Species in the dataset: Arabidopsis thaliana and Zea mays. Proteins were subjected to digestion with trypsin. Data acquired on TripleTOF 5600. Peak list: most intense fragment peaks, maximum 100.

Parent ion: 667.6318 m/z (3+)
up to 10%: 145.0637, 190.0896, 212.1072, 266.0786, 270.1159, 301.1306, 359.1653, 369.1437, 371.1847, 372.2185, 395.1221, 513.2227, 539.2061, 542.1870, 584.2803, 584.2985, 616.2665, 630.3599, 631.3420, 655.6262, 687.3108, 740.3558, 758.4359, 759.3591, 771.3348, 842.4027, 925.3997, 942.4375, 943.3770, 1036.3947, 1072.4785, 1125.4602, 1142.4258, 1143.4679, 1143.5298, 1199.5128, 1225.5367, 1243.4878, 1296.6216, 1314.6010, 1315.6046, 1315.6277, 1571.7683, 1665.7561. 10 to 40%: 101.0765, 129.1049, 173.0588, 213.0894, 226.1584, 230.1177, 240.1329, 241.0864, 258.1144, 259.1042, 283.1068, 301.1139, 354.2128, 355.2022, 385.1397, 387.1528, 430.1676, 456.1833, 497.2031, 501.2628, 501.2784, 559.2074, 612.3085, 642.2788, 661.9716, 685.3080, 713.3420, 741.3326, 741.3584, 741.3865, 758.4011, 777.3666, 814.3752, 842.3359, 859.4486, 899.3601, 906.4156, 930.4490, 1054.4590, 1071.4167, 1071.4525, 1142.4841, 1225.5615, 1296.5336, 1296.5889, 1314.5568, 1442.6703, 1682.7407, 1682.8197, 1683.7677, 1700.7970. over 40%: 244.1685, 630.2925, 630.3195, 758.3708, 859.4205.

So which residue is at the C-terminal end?
K = lysine.

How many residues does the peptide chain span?
It contains 18 residues.

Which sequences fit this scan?
1. DGQEEKPDGDATQEEQPK 0.99

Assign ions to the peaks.
- y2, 244.1685
- y3, 372.2185
- y4, 501.2628
- y5, 630.3195
- y6, 758.3708
- y7, 859.4205
- y8, 930.4490
- y12, 1314.6010
- y13, 1442.6703
- y14, 1571.7683
- y15, 1700.7970
- b2, 173.0588
- b3, 301.1139
- b4, 430.1676
- b5, 559.2074
- b6, 687.3108
- b8, 899.3601
- b10, 1071.4167
- b11, 1142.4841
- b12, 1243.4878
- y1-H2O, 129.1049
- y2-H2O, 226.1584
- y3-H2O, 354.2128
- y3-NH3, 355.2022
- y5-H2O, 612.3085
- y6-H2O, 740.3558
- y6-NH3, 741.3326
- y6-NH3(2+), 371.1847
- y7-NH3, 842.4027
- y11-H2O, 1199.5128
- y12-H2O, 1296.5889
- y13-NH3(2+), 713.3420
- y14-H2O(2+), 777.3666
- y15-H2O, 1682.7407
- y15-NH3, 1683.7677
- y16-NH3(2+), 906.4156
- b3-H2O, 283.1068
- b5-NH3, 542.1870
- b11-NH3, 1125.4602
- b12-H2O, 1225.5367
- a2, 145.0637
- precursor-NH3(3+), 661.9716
- int(TQ-H2O), 212.1072
- int(PD), 213.0894
- int(TQ), 230.1177
- int(QE), 258.1144
- int(PDG), 270.1159
- int(TQE), 359.1653
- int(QEE-H2O), 369.1437
- int(PDGD), 385.1397
- int(QEE), 387.1528
- int(PDGDA), 456.1833
- y12 13C, 1315.6046